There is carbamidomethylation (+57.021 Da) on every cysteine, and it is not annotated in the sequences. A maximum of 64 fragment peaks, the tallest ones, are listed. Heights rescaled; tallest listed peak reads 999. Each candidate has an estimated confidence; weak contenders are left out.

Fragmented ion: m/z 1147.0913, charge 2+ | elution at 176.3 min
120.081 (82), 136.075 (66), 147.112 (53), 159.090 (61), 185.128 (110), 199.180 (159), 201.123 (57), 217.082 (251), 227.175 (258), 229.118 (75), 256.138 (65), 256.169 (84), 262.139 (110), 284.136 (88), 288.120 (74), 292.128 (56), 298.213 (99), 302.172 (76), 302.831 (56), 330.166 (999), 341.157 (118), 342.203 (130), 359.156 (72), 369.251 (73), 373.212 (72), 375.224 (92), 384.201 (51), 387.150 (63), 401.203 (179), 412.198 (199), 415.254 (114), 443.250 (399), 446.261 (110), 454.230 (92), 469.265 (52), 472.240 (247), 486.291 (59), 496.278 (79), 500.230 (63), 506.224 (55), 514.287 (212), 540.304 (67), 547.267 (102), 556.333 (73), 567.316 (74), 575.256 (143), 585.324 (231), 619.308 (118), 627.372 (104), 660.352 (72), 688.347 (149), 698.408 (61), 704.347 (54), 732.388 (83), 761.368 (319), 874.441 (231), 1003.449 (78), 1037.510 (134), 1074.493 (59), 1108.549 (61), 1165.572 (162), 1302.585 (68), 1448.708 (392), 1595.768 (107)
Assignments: immonium F at 120.081 | immonium Y at 136.075 | y1+ at 147.112 | immonium W at 159.090 | int. IA at 185.128 | int. II-CO at 199.180 | int. DI-CO at 201.123 | b2+ at 217.082 | int. II at 227.175 | int. DI at 229.118 | y2+ at 262.139 | int. GAY at 292.128 | int. IIA at 298.213 | a3+ at 302.172 | b3+ at 330.166 | int. DII at 342.203 | int. IIAA at 369.251 | y3+ at 375.224 | int. GEEA at 387.150 | int. PWGA at 412.198 | a4+ at 415.254 | b4+ at 443.250 | y4+ at 446.261 | b5+ at 556.333 | b6+ at 627.372 | int. PWGAYL at 688.347 | b7+ at 698.408 | y6+ at 704.347 | y7+ at 761.368 | y8+ at 874.441 | y9+ at 1037.510 | y10+ at 1108.549 | y11+ at 1165.572 | y13+ at 1448.708 | y14+ at 1595.768
ID: TDIIIAAFPWGAYLGEEALDK 99%
Elemental formula: C108H161N23O32
Calculated mass: 2292.1678 Da
Error: +0.1 ppm
Backbone bonds with an ion: 17 of 20
Measured neutral mass: 2292.168 Da
Residues whose order the peaks leave open: T1-D2, P9-W10

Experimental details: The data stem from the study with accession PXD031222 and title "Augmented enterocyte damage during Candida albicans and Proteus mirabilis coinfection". Species listed for the study: Candida albicans and Proteus mirabilis HI4320. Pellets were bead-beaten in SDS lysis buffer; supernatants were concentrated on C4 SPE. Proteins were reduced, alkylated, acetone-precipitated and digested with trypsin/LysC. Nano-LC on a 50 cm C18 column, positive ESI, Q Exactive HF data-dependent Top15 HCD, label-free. Conditions of this sample: strain: HI4320; medium: KBM cell culture medium; treatment: none (unconditioned medium); time: 5 h. The proteins underwent trypsin digestion. Analysis was carried out on Q Exactive HF.